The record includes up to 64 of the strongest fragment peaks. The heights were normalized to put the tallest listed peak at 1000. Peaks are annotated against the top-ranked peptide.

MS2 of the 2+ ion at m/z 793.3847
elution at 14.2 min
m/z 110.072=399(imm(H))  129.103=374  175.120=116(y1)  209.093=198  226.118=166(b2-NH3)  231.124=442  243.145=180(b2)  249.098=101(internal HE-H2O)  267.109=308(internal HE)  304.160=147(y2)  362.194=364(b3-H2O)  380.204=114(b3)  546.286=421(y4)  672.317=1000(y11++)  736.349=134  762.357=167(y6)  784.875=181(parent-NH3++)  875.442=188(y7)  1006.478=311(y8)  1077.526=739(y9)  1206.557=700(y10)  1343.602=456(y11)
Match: NKHEAMITDLEER, probability 0.99
Error: -1.1 ppm; Share of listed intensity explained: 84%; Bonds covered: 9 of 12; From protein: Myosin-9 (MYH9, P35579); Residues: 1023-1035

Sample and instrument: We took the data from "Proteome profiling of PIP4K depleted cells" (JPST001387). Sample from Homo sapiens. The sample: strain: U2OS; material: cells. Digested with trypsin. Tandem mass spectra were obtained on Q Exactive.